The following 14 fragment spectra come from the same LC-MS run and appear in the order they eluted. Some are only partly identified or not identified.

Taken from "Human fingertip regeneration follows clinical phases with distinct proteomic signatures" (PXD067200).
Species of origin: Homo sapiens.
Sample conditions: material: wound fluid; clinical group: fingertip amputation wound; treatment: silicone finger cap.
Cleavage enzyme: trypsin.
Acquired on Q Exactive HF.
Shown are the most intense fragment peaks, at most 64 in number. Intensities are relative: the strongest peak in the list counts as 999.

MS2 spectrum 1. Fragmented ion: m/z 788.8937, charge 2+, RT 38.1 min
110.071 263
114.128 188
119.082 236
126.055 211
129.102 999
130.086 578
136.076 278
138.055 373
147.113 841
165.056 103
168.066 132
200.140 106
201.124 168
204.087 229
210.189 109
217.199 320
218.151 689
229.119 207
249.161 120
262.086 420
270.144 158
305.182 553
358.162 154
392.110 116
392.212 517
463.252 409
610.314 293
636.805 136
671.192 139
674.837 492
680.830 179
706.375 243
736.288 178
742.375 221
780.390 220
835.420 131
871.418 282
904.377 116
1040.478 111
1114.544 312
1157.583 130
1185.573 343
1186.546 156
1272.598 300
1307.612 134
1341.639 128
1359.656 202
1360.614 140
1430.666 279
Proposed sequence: LDELRDEGK[Carboxymethyl]ASSAK (prob. 75%)
Precursor neutral mass: 1575.773 Da
Annotation: 129.10 y1-H2O | 130.09 y1-NH3 | 147.11 y1 | 200.14 y2-H2O | 201.12 a2 | 218.15 y2 | 229.12 b2 | 305.18 y3 | 358.16 b3 | 392.21 y4 | 463.25 y5 | 610.31 y11(2+) | 636.81 b11(2+) | 674.84 y12(2+) | 706.38 y7 | 742.38 b6 | 780.39 precursor-NH3(2+) | 835.42 y8 | 871.42 b7 | 1114.54 b9 | 1157.58 a10 | 1185.57 b10 | 1272.60 b11 | 1341.64 b12-H2O | 1359.66 b12 | 1430.67 b13

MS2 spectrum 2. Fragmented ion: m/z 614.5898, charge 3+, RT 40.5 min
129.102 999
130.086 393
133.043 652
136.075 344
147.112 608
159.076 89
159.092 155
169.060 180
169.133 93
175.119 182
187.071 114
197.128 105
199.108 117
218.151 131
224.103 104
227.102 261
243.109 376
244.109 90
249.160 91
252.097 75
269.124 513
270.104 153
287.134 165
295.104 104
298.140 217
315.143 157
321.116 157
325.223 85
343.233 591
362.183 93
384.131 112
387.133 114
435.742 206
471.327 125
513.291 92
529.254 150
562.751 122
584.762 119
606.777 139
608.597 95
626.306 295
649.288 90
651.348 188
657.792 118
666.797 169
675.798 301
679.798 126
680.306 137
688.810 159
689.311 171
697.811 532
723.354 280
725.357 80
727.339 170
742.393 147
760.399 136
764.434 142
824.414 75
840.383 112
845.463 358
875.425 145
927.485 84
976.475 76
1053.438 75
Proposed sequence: EGTC[Carbamidomethyl]PEAPTDEC[Carbamidomethyl]KPVK with an aluminium ion in place of three protons (+23.958 Da); the site is not settled (prob. 90%)
Precursor neutral mass: 1840.748 Da
Annotation: 129.10 y1-H2O | 130.09 y1-NH3 | 133.04 imm. C(cam) | 147.11 y1 | 159.08 a2 | 169.06 b2-H2O | 187.07 b2 | 325.22 y3-H2O | 343.23 y3 | 471.33 y4 | 649.29 y11(2+) | 688.81 y12-H2O(2+) | 689.31 y12-H2O(2+) iso1 | 697.81 y12(2+) | 742.39 y6-H2O | 760.40 y6 | 875.43 y7 | 976.48 y8

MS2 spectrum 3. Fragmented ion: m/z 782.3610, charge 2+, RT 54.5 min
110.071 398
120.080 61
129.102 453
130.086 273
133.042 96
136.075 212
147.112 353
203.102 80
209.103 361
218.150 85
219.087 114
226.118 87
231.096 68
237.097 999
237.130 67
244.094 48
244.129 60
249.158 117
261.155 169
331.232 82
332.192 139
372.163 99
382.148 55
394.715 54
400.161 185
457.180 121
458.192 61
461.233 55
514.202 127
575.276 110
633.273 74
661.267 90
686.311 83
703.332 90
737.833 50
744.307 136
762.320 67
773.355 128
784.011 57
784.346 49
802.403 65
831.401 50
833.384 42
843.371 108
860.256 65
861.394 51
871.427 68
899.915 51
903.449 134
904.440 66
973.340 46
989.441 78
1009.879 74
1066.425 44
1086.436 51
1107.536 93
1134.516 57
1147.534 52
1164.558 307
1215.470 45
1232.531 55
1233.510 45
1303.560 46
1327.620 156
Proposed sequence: [Formyl]-AHYGGFTVQNEANK (prob. 85%)
Theoretical neutral mass: 1562.7114 Da
Intensity explained: 78%
Precursor neutral mass: 1562.707 Da
Annotation: 110.07 imm. H | 120.08 imm. F | 129.10 y1-H2O | 130.09 y1-NH3 | 136.08 imm. Y | 147.11 y1 | 209.10 a2 | 219.09 b2-H2O | 237.10 b2 | 244.13 y2-NH3 | 261.16 y2 | 332.19 y3 | 372.16 a3 | 382.15 b3-H2O | 400.16 b3 | 457.18 b4 | 461.23 y4 | 514.20 b5 | 575.28 y5 | 633.27 a6 | 661.27 b6 | 686.31 y6-NH3 | 703.33 y6 | 744.31 b7-H2O | 762.32 b7 | 773.36 precursor-H2O(2+) | 802.40 y7 | 843.37 b8-H2O | 861.39 b8 | 903.45 y8 | 989.44 b9 | 1107.54 y10 | 1147.53 y11-NH3 | 1164.56 y11 | 1232.53 b11 | 1303.56 b12 | 1327.62 y12

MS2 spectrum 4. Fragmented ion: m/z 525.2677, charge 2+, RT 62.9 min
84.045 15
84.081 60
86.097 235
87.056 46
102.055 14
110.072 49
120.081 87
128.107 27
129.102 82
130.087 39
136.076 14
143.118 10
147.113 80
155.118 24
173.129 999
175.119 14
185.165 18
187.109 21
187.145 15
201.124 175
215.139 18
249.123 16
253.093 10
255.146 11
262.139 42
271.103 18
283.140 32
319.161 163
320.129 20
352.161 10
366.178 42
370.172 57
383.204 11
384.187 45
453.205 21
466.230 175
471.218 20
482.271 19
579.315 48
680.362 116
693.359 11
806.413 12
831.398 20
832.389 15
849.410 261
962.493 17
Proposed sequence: SIFRMNGD[Dehydrated]K (prob. 55%)
Precursor neutral mass: 1048.521 Da
Annotation: 84.08 imm. K-NH3 | 86.10 imm. L/I | 87.06 imm. N | 120.08 imm. F | 129.10 y1-H2O | 130.09 y1-NH3 | 147.11 y1 | 173.13 a2 | 201.12 b2 | 283.14 y3-H2O | 806.41 b7 | 831.40 y7-H2O | 832.39 y7-NH3 | 849.41 y7 | 962.49 y8

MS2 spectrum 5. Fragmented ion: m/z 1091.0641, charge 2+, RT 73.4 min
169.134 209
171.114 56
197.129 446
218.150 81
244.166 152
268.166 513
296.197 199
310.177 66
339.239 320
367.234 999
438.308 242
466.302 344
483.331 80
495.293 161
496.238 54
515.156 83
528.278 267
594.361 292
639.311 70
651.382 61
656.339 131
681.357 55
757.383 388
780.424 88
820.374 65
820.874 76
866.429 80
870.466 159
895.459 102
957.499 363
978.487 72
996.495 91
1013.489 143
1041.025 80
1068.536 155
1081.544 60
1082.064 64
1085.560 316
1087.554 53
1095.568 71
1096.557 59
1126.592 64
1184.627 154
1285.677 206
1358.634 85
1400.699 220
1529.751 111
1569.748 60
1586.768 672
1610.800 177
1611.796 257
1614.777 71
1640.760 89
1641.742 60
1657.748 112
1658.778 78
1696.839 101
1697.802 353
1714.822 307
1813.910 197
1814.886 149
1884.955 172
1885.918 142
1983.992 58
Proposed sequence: VPVAVQGEDTVQSLTQ[Ammonia-loss]GDGVAK (prob. 35%) / VPVAVQGEDTVQ[Ammonia-loss]SLTQGDGVAK (prob. 35%)
Precursor neutral mass: 2180.114 Da
Annotation under the best match: 169.13 a2 | 197.13 b2 | 218.15 y2 | 268.17 int. PVA | 296.20 b3 | 339.24 a4 | 367.23 b4 | 438.31 a5 | 466.30 b5 | 495.29 int. PVAVQ | 528.28 y6-H2O | 594.36 b6 | 639.31 y7-H2O | 651.38 b7 | 780.42 b8 | 895.46 b9 | 978.49 b10-H2O | 996.50 b10 | 1068.54 y11-H2O | 1095.57 b11 | 1569.75 y16-H2O | 1697.80 y17-H2O | 1814.89 y18 | 1885.92 y19

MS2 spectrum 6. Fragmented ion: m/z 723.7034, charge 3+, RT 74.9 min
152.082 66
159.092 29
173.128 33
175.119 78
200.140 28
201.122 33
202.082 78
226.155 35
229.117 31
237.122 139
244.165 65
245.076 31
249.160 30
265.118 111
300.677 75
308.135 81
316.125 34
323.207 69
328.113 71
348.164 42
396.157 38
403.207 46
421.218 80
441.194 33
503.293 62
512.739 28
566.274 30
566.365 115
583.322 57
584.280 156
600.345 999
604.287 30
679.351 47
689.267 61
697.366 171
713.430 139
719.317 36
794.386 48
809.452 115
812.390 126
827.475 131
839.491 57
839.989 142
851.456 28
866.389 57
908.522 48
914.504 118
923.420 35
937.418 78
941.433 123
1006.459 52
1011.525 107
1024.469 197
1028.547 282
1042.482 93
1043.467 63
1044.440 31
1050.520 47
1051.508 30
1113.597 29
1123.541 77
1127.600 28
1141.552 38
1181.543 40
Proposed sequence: [Acetyl]-HQLYIDETVNSNIPTNLR (prob. 80%)
Precursor neutral mass: 2168.088 Da
Annotation: 152.08 a1 | 173.13 int. TV-CO | 175.12 y1 | 201.12 int. TV | 202.08 int. NS | 229.12 int. ID | 245.08 int. DE | 300.68 y5(2+) | 308.14 b2 | 316.13 int. NSN | 403.21 b3-H2O | 421.22 b3 | 503.29 y4 | 512.74 b8-H2O(2+) | 566.27 b4-H2O | 583.32 y5-NH3 | 584.28 b4 | 600.35 y5 | 679.35 y12(2+) | 697.37 b5 | 713.43 y6 | 794.39 b6-H2O | 812.39 b6 | 827.48 y7 | 914.50 y8 | 923.42 b7-H2O | 941.43 b7 | 1011.53 y9-NH3 | 1024.47 b8-H2O | 1028.55 y9 | 1042.48 b8 | 1123.54 b9-H2O | 1141.55 b9

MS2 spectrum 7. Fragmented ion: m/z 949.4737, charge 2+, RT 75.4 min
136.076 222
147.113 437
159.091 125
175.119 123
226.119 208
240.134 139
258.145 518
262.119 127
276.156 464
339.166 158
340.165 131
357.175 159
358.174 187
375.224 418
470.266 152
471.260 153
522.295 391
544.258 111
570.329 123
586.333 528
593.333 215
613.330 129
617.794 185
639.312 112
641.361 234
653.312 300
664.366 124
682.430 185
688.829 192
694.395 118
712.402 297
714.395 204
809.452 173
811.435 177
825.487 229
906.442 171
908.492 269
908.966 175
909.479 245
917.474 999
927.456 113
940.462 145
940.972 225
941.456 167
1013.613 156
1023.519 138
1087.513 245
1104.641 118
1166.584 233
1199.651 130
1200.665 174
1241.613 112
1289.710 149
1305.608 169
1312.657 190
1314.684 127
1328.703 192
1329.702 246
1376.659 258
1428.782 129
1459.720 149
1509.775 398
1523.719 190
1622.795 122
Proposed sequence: EQLKAVM[Carbamidomethyl]DDFAAFVEK (prob. 65%)
Precursor neutral mass: 1896.933 Da
Annotation: 147.11 y1 | 258.15 y2-H2O | 276.16 y2 | 375.22 y3 | 522.30 y4 | 544.26 b9(2+) | 570.33 b5 | 593.33 y5 | 617.79 b10(2+) | 653.31 b11(2+) | 664.37 y6 | 688.83 b12(2+) | 811.44 y7 | 940.46 precursor-H2O(2+) | 940.97 precursor-H2O(2+) iso1 | 1087.51 b9 | 1305.61 b11 | 1376.66 b12 | 1523.72 b13 | 1622.80 b14

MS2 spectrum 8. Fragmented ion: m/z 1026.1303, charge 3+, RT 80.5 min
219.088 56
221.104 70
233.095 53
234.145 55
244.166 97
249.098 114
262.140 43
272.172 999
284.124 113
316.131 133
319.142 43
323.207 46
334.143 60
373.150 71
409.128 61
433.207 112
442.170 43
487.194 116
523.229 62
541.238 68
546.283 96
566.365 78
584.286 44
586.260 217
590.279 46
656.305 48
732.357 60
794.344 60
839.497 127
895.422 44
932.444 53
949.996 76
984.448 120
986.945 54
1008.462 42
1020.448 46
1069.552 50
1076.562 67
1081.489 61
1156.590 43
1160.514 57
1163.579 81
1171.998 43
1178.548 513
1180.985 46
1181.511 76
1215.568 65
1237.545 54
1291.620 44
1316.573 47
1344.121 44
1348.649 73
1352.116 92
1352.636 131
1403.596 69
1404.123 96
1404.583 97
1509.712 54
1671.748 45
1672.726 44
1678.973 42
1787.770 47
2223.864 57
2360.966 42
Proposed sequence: QGFGNVATNTDGKN[Deamidated]YC[Carbamidomethyl]GLPGEYWLGNDK (prob. 45%) / QGFGNVATN[Deamidated]TDGKNYC[Carbamidomethyl]GLPGEYWLGNDK (prob. 35%)
Precursor neutral mass: 3075.369 Da
Annotation under the best match: 262.14 y2 | 284.12 int. PGE | 316.13 b3-NH3 | 319.14 int. FGN | 373.15 b4-NH3 | 433.21 y4 | 487.19 b5-NH3 | 546.28 y5 | 586.26 b6-NH3 | 656.31 b7-H2O | 732.36 y6 | 895.42 y7 | 1020.45 precursor-NH3(3+) | 1081.49 y9 | 1160.51 y10-H2O | 1178.55 y10 | 1237.55 y22(2+) | 1291.62 y11 | 1344.12 y24(2+) | 1348.65 y12 | 1671.75 y14

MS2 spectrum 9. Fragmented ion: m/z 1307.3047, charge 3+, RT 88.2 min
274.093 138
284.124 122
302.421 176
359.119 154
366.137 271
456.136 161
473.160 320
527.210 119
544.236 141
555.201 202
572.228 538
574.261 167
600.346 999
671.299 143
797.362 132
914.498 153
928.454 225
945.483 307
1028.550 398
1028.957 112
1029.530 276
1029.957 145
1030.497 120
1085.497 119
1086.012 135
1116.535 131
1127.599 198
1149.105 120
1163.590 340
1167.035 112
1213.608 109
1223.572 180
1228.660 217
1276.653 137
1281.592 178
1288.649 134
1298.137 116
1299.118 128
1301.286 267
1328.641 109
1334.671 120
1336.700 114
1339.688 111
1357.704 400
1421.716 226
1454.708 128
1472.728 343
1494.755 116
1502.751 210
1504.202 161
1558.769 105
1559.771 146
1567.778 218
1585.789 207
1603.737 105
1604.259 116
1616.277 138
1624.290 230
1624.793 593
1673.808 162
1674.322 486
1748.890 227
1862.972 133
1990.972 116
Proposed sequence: DNENVVNEYSSELEK[Carbamyl]HQLYIDETVNSNIPTNLR (prob. 35%)
Precursor neutral mass: 3918.892 Da
Annotation: 359.12 b3 | 456.14 b4-NH3 | 473.16 b4 | 544.24 a5 | 555.20 b5-NH3 | 572.23 b5 | 600.35 y5 | 671.30 b6 | 914.50 y8 | 1028.55 y9 | 1029.96 b17(2+) | 1127.60 y10 | 1228.66 y11 | 1301.29 precursor-H2O(3+) | 1339.69 y12-H2O | 1357.70 y12 | 1454.71 y13-H2O | 1472.73 y13 | 1494.76 y25-H2O(2+) | 1559.77 y26-NH3(2+) | 1567.78 y14-H2O | 1585.79 y14 | 1616.28 y27-H2O(2+) | 1748.89 y15

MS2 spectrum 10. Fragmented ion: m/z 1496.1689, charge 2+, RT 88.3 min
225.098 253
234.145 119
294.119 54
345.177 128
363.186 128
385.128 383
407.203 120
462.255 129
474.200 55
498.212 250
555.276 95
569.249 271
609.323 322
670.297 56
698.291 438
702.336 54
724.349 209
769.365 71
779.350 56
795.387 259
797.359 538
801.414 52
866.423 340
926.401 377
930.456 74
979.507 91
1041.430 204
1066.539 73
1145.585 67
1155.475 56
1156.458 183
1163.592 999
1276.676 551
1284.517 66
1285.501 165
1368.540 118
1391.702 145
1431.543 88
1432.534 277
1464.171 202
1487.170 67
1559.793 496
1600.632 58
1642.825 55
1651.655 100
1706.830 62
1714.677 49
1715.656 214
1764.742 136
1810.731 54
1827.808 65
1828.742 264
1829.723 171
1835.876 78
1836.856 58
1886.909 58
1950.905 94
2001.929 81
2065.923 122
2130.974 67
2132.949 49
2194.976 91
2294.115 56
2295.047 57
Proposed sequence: SHC[Carbamidomethyl]IAEVEN[Deamidated]DEM[Oxidation]PADLPSLAADFVESK (prob. 99%)
Theoretical neutral mass: 2990.3161 Da
Intensity explained: 90%
Precursor neutral mass: 2990.323 Da
Annotation: 225.10 b2 | 234.15 y2 | 345.18 y3-H2O | 363.19 y3 | 385.13 b3 | 462.26 y4 | 474.20 int. C[Carbamidomethyl]IAE | 498.21 b4 | 555.28 int. PSLAAD | 569.25 b5 | 609.32 y5 | 670.30 a6 | 698.29 b6 | 724.35 y6 | 769.37 a7 | 779.35 b7-H2O | 795.39 y7 | 797.36 b7 | 866.42 y8 | 926.40 b8 | 979.51 y9 | 1041.43 b9 | 1066.54 y10 | 1145.59 y11-H2O | 1156.46 b10 | 1163.59 y11 | 1276.68 y12 | 1285.50 b11 | 1368.54 b12-CH4SO | 1391.70 y13 | 1432.53 b12 | 1464.17 precursor-CH4SO(2+) | 1487.17 precursor-H2O(2+) | 1559.79 y15 | 1600.63 b14 | 1642.83 y16-CH4SO | 1651.66 b15-CH4SO | 1706.83 y16 | 1715.66 b15 | 1764.74 b16-CH4SO | 1810.73 b16-H2O | 1828.74 b16 | 1835.88 y17 | 1886.91 y18-CH4SO | 1950.91 y18 | 2001.93 y19-CH4SO | 2065.92 y19 | 2130.97 y20-CH4SO | 2132.95 b20-CH4SO | 2194.98 y20

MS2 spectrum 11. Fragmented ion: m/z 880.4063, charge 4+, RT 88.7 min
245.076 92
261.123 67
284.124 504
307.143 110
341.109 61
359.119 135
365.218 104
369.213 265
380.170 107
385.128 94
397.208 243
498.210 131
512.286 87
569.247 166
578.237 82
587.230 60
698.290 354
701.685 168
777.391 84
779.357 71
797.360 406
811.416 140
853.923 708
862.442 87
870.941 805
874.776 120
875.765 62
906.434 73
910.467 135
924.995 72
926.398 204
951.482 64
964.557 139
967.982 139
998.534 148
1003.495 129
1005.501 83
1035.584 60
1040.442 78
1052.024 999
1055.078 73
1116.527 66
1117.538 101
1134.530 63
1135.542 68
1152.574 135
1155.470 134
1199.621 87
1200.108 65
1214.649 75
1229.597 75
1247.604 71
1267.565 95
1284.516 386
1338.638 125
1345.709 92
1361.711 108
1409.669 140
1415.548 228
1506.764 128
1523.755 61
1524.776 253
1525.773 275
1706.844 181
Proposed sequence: SHC[Carbamidomethyl]IAEVENDEMPADLPSLAADFVESK[Acetyl]DVC[Carbamidomethyl]K (prob. 35%)
Precursor neutral mass: 3517.596 Da
Annotation: 261.12 y4(2+) | 284.12 int. PAD | 307.14 y2 | 341.11 int. END-H2O | 359.12 int. END | 369.21 int. PSLA | 385.13 b3 | 397.21 int. PADL | 498.21 b4 | 569.25 b5 | 578.24 b10(2+) | 698.29 b6 | 779.36 b7-H2O | 797.36 b7 | 926.40 b8 | 1040.44 b9 | 1135.54 y9-H2O | 1155.47 b10 | 1284.52 b11 | 1415.55 b12 | 1523.76 y13

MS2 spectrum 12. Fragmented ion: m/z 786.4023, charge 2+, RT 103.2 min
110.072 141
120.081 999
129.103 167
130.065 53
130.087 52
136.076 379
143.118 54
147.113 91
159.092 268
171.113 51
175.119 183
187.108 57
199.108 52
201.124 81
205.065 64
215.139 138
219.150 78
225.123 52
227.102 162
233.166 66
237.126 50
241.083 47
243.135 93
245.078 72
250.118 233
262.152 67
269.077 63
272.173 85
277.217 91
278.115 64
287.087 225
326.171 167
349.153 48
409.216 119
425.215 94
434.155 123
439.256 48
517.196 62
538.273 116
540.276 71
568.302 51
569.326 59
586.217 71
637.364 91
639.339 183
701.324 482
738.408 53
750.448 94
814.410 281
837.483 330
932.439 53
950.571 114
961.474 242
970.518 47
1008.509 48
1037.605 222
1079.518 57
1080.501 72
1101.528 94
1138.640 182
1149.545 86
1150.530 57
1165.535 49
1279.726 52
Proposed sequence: [Acetyl]-EDFTSLSLVLYSR (prob. 80%)
Precursor neutral mass: 1570.790 Da
Annotation: 120.08 imm. F | 136.08 imm. Y | 175.12 y1 | 262.15 y2 | 269.08 b2-H2O | 287.09 b2 | 425.22 y3 | 434.16 b3 | 517.20 b4-H2O | 637.36 y5 | 750.45 y6 | 837.48 y7 | 950.57 y8 | 1037.61 y9 | 1138.64 y10

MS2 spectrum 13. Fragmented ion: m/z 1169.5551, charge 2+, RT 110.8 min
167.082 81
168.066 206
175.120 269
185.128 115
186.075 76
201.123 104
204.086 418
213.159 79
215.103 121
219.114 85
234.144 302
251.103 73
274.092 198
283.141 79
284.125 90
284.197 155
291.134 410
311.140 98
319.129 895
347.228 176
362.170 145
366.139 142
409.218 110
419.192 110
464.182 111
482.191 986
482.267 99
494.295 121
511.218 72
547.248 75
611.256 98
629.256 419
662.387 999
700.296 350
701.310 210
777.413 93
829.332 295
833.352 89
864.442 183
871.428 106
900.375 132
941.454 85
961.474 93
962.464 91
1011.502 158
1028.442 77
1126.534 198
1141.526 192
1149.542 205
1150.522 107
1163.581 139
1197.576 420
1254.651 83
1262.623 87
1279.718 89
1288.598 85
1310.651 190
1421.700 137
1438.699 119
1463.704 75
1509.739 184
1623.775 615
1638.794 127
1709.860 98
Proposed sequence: [Delta:H(2)C(2)]-EYYFAEAQIADFSDPAFISK (prob. 90%)
Theoretical neutral mass: 2337.0841 Da
Intensity explained: 64%
Precursor neutral mass: 2337.096 Da
Annotation: 185.13 int. IA | 201.12 int. IS | 219.11 int. FA | 234.14 y2 | 283.14 int. YF-CO | 284.13 int. DPA | 291.13 a2 | 311.14 int. YF | 319.13 b2 | 347.23 y3 | 419.19 int. FAEA | 464.18 b3-H2O | 482.19 b3 | 494.30 y4 | 511.22 int. YFAE | 611.26 b4-H2O | 629.26 b4 | 662.39 y6 | 700.30 b5 | 777.41 y7 | 829.33 b6 | 864.44 y8 | 900.38 b7 | 1011.50 y9 | 1028.44 b8 | 1126.53 y10 | 1141.53 b9 | 1197.58 y11 | 1310.65 y12 | 1421.70 y13-NH3 | 1438.70 y13 | 1509.74 y14 | 1638.79 y15

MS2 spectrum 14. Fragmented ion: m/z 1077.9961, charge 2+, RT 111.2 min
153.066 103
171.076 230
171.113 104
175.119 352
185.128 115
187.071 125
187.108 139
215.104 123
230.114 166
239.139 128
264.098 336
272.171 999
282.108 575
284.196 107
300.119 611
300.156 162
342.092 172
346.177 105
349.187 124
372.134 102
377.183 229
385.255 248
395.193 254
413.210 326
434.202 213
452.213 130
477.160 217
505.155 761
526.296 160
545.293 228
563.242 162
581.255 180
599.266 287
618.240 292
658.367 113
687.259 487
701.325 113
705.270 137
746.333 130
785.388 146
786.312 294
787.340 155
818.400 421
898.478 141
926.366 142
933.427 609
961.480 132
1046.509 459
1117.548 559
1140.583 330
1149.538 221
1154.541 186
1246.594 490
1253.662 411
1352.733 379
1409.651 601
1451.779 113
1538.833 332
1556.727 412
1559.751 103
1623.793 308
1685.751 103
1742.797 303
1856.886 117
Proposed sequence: [Acetyl]-EQLGEFYEALDC[Carbamidomethyl]LC[Carbamidomethyl]IPR (prob. 60%)
Precursor neutral mass: 2153.978 Da
Annotation: 171.11 int. LG | 175.12 y1 | 185.13 int. AL | 187.07 int. GE | 272.17 y2 | 282.11 b2-H2O | 300.12 b2 | 300.16 int. LGE | 385.26 y3 | 395.19 b3-H2O | 452.21 b4-H2O | 581.26 b5-H2O | 599.27 b5 | 658.37 y5 | 746.33 b6 | 818.40 y6 | 933.43 y7 | 1046.51 y8 | 1117.55 y9 | 1246.59 y10 | 1409.65 y11 | 1556.73 y12 | 1685.75 y13 | 1742.80 y14